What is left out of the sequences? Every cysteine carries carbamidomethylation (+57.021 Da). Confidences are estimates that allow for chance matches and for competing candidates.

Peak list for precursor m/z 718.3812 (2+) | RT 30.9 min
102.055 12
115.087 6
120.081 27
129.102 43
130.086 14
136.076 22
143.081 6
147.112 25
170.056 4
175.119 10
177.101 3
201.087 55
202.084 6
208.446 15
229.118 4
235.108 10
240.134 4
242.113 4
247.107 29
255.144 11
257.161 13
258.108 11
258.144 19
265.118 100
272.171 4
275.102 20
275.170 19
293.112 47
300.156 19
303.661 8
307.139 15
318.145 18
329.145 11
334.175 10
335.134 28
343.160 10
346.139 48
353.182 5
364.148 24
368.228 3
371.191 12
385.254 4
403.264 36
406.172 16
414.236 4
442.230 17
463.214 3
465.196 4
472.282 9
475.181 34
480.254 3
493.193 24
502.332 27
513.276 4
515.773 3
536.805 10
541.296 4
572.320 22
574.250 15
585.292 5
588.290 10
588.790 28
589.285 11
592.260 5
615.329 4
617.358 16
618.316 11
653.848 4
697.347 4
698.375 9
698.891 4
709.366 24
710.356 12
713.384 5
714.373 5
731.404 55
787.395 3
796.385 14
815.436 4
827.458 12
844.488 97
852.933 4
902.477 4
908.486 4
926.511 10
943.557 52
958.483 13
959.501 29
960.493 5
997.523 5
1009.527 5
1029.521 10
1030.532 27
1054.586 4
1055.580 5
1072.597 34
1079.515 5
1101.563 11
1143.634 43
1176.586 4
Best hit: EYAEVLNDVKQK
Assignment confidence: 0.99
Mods: none | Calculated monoisotopic mass: 1434.7355 Da | Error: +8.6 ppm | Intensity explained: 68% | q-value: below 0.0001 | Measured neutral mass: 1434.748 Da
What each peak is:
ion	m/z
a2	265.118
y7	844.488
int AE	201.087
y6	731.404
y8	943.557
b3-18	346.139
b2	293.112
y1-18	129.102
y10	1143.634
y3	403.264
b4-18	475.181
y9	1072.597
y4	502.332
y1	147.112
parent-18^2	709.366
b3	364.148
b4	493.193
immonium Y	136.076
y10^2	572.320
b2-18	275.102
y2	275.170
y2-17	258.144
int AEV	300.156
int VLND	442.230
y5	617.358
b5-18	574.250
y1-17	130.086
y2-18	257.161
y7-17	827.458
a1	102.055
int NDV	329.145
y9^2	536.805
int LND	343.160
int YA	235.108
y8^2	472.282
y6-17	714.373
b5	592.260
y6-18	713.384
y9-17	1055.580
y11^2	653.848
y9-18	1054.586
y7-17^2	414.236
y3-18	385.254
a4	465.196
int EV	229.118
int YAEV	463.214

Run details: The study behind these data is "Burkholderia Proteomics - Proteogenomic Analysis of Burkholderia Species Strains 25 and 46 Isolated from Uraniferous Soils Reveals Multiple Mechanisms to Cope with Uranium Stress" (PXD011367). Taxon: Burkholderia sp. H5.7(2011). Recorded for this sample: strain: SRS-46; genome: SAMN08567954; material: cells; treatment: uranyl nitrate; dose: 1000 µM uranium; time: 1 day; medium: 4 M medium with 0.04% yeast extract. Digest: trypsin. For these measurements the instrument was Q Exactive.